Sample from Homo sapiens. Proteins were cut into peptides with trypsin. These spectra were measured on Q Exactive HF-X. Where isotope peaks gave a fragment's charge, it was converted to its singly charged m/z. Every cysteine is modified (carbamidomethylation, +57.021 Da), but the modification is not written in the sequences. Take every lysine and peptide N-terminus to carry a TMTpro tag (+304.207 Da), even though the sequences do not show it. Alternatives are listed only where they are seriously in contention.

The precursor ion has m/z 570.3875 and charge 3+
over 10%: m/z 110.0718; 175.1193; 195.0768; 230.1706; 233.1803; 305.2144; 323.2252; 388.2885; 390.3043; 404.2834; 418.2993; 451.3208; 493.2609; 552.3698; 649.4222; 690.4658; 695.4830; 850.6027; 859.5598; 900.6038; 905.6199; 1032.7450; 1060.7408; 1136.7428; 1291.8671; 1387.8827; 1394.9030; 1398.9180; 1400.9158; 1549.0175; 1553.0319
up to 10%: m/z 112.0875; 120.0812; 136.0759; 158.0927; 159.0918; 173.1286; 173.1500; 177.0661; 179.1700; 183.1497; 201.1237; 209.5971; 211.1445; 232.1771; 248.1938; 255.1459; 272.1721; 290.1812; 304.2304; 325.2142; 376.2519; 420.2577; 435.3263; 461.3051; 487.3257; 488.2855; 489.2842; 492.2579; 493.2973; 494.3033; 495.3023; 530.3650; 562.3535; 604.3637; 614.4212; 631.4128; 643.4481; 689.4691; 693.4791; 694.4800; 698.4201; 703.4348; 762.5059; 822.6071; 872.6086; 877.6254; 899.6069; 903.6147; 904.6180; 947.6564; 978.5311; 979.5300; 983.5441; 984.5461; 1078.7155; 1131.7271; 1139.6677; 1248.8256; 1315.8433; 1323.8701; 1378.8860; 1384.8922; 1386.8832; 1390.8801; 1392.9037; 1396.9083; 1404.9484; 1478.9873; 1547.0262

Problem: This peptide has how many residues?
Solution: 7 residues in total.

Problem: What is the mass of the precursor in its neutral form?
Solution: With 1.00728 as the proton mass, (m/z − 1.00728) × 3 = 1708.141 Da.

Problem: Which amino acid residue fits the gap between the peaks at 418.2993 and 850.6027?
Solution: It works out to 432.3034, which fits lysine (K) with a TMTpro tag (residue mass 432.3021).

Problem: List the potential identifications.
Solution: IKPLPTK
Est. probability: 85%
Could also be: LKPIPTK 15%
I/L variants: identical fragment masses.

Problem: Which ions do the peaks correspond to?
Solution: tag ion = 305.2144; y3++ = 325.2142; a1 = 390.3043; b1 = 418.2993; y1 = 451.3208; y2 = 552.3698; y3-H2O = 631.4128; int(KPL) = 643.4481; y3 = 649.4222; y4 = 762.5059; a2 = 822.6071; b2 = 850.6027; y5 = 859.5598; b3 = 947.6564; a4 = 1032.7450; b4 = 1060.7408; y6 = 1291.8671

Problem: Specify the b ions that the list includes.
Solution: b1, b2, b3 and b4.

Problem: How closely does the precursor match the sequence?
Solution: The error is -1.5 ppm relative to the theoretical m/z of 570.3884.

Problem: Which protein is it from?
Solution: Lysine-specific histone demethylase 1A (KDM1A, O60341), residues 270 to 276; number of other genes with the same peptide: 1.

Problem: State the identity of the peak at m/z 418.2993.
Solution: The signal at m/z 418.2993 is annotated b1: the first residue (I), charge 1+.